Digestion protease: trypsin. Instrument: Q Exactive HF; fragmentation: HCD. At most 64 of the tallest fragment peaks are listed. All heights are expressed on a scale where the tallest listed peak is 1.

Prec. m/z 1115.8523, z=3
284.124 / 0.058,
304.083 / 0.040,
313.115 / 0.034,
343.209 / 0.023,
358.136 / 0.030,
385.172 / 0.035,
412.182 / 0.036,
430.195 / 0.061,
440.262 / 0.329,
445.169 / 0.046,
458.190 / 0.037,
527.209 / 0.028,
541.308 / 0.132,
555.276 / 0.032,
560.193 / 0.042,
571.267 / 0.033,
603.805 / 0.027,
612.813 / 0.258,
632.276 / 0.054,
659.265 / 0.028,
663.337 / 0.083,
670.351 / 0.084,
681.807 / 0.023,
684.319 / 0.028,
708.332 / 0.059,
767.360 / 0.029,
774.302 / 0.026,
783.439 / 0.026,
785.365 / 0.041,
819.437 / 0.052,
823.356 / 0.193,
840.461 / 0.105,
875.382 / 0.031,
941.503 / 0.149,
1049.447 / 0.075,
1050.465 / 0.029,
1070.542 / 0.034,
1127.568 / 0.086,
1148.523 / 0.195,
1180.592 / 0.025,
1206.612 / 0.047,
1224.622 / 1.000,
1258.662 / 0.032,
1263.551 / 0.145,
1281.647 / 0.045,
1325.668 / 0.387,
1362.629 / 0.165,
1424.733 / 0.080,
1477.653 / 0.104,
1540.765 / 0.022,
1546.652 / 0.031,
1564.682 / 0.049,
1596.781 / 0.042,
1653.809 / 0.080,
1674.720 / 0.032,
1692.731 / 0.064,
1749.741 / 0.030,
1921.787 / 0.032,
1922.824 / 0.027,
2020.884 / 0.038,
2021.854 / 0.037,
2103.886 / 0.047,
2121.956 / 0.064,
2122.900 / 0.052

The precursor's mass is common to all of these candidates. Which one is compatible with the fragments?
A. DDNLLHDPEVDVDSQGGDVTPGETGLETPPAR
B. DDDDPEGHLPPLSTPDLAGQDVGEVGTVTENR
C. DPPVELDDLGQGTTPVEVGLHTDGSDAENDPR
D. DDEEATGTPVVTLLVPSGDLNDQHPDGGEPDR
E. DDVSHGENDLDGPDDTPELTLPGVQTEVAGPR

A fits best. The number of matched b and y ions is 34 for A, 0 for B, 0 for C, 3 for D and 2 for E.

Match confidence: firm
Assignments: 284.124 PGE internal, 343.209 y3, 358.136 QGGD internal, 385.172 TPGE internal, 412.182 b7^2, 430.195 a4, 440.262 y4, 458.190 b4, 541.308 y5, 555.276 y11-H2O^2, 571.267 b5, 603.805 y12-H2O^2, 612.813 y12^2, 632.276 b11^2, 663.337 y13^2, 670.351 y6, 681.807 b12^2, 708.332 b6, 783.439 y7, 823.356 b7, 840.461 y8, 875.382 b16^2, 941.503 y9, 1049.447 b9, 1070.542 y10, 1127.568 y11, 1148.523 b10, 1206.612 y12-H2O, 1224.622 y12, 1263.551 b11, 1325.668 y13, 1362.629 b12, 1424.733 y14, 1477.653 b13, 1546.652 b14-H2O, 1564.682 b14, 1596.781 y16, 1653.809 y17, 1674.720 b15-H2O, 1692.731 b15, 1749.741 b16, 1921.787 b18, 2020.884 b19, 2103.886 b20-H2O